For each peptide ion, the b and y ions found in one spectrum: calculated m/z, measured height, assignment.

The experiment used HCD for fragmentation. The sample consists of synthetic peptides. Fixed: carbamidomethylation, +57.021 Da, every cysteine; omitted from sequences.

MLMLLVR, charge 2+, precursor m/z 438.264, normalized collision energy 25
175.119 4 y1
245.132 35 b2
274.187 4 y2
316.202 3 y5^2+
372.744 2 y6^2+
376.172 6 b3
387.271 14 y3
489.256 1 b4
500.355 30 y4
602.340 1 b5
631.396 100 y5
744.480 27 y6

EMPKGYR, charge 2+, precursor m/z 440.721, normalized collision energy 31
175.119 47 y1
262.153 9 y4^2+
310.679 100 y5^2+
376.200 13 y6^2+
395.204 55 y3
523.299 26 y4
620.352 84 y5

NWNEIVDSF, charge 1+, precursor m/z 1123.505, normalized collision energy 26
301.130 39 b2
415.172 19 b3
544.215 100 b4
657.299 74 b5
756.367 32 b6
871.394 17 b7
958.427 26 b8

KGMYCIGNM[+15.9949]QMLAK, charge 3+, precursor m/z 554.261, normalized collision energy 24
147.113 33 y1
218.150 32 y2
320.633 30 b5^2+
331.234 19 y3
369.188 21 y6^2+
377.175 7 b6^2+
405.685 5 b7^2+
426.209 19 y7^2+
454.720 14 y8^2+
462.274 19 y4
480.228 24 b4
511.262 12 y9^2+
536.225 36 b9^2+
590.333 26 y5
640.258 100 b5
737.368 26 y6
753.342 41 b6
810.364 24 b7
851.411 30 y7
908.433 77 y8
924.407 17 b8

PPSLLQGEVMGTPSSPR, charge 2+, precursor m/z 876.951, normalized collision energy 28
175.119 7 y1
195.113 6 b2
272.172 21 y2
282.145 23 b3
359.204 5 y3
395.229 39 b4
508.313 57 b5
543.289 68 y5
636.372 45 b6
644.336 11 y6
701.358 46 y7
822.436 22 b8
828.425 84 y16^2+
832.398 56 y8
921.504 20 b9
931.467 43 y9
1052.544 21 b10
1060.509 19 y10
1117.531 100 y11
1210.614 21 b12
1245.589 86 y12
1358.673 32 y13
1471.757 12 y14
1558.789 9 y15

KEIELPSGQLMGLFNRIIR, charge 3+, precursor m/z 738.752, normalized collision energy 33
175.119 11 y1
258.145 7 b2
288.203 1 y2
371.229 9 b3
401.287 1 y3
466.295 1 y7^2+
491.764 1 b9^2+
494.806 1 y8^2+
500.271 5 b4
560.326 1 y9^2+
613.356 10 b5
616.868 1 y10^2+
680.898 1 y11^2+
709.408 2 y12^2+
710.408 1 b6
752.924 4 y13^2+
801.451 100 y14^2+
857.993 25 y15^2+
922.514 23 y16^2+
979.056 31 y17^2+
982.520 1 b9
1043.578 20 y18^2+
1119.646 1 y9

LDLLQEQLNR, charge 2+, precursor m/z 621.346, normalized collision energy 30
175.119 17 y1
229.118 30 b2
289.162 5 y2
342.202 53 b3
402.246 11 y3
450.749 5 y7^2+
455.286 9 b4
507.291 12 y8^2+
530.305 16 y4
659.347 54 y5
787.406 100 y6
900.490 24 y7
1013.574 15 y8
1128.601 5 y9

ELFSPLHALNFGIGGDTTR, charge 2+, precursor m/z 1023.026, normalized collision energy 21
175.119 19 y1
377.214 38 y3
477.234 12 b4
549.263 11 y5
606.284 18 y6
679.844 14 y13^2+
687.371 9 b6
776.390 24 y8
784.913 100 y15^2+
824.430 46 b7
828.429 62 y16^2+
895.467 38 b8
901.963 46 y17^2+
923.458 25 y9
958.505 30 y18^2+
1008.551 39 b9
1037.501 33 y10
1122.594 22 b10
1150.585 37 y11
1221.622 46 y12
1358.681 36 y13
1471.765 13 y14
1568.818 22 y15
1668.838 11 b16

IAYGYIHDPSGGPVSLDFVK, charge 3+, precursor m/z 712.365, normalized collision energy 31
147.113 35 y1
185.128 100 b2
197.128 22 y3^2+
246.181 17 y2
393.250 29 y3
452.761 30 y8^2+
508.277 19 y4
621.361 22 y5
681.361 10 b6
708.393 52 y6
727.867 34 y14^2+
784.409 15 y15^2+
807.461 12 y7
818.420 20 b7
865.941 18 y16^2+
894.452 42 y17^2+
904.514 17 y8
933.446 17 b8
975.983 89 y18^2+
1011.502 54 y19^2+
1202.642 73 y12
1231.574 12 b12
1317.668 24 y13
1454.727 13 y14

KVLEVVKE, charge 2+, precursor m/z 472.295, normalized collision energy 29
148.060 87 y1
228.171 49 b2
276.155 100 y2
341.255 8 b3
375.224 29 y3
470.297 10 b4
474.292 19 y4
569.366 39 b5
603.335 26 y5
668.434 78 b6
716.419 96 y6
796.529 8 b7
815.487 49 y7